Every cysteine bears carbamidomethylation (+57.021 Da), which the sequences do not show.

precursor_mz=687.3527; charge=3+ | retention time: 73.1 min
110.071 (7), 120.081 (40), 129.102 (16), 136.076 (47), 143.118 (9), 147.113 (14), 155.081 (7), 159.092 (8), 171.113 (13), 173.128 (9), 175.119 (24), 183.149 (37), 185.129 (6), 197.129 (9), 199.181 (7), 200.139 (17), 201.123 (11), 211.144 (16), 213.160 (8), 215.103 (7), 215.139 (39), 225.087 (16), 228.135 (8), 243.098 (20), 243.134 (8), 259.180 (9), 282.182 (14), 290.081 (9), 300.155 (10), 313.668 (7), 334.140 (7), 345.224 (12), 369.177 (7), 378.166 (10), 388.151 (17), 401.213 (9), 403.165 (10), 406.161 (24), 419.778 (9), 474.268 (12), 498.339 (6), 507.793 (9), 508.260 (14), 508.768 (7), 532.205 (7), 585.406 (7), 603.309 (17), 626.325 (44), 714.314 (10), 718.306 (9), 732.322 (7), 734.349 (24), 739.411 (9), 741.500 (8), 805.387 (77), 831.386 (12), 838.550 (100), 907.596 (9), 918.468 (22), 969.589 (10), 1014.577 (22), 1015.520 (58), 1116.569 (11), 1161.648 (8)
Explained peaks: {"175.12": "y1", "282.18": "b3-H2O", "300.16": "int EGL", "345.22": "y3", "403.17": "int IEC", "474.27": "y4", "508.26": "y9^2+", "532.21": "int IECE", "603.31": "y5", "718.31": "b6", "734.35": "y6", "805.39": "y7", "831.39": "b7", "918.47": "y8", "1015.52": "y9", "1116.57": "y10"}
ID: VSIECELITPIAMEEGLR - near certain
Modified residues: only the fixed ones; Error: +1.6 ppm; Explained intensity: 31%; Cleavages seen: 11 of 17; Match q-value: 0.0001; Measured neutral mass: 2059.036 Da; Order taken from the database: V1-E6, G16-L17

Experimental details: The sample comes from Dehalobacter restrictus. Digestion: trypsin. Mass spectrometer Orbitrap Exploris 480, fragmentation HCD.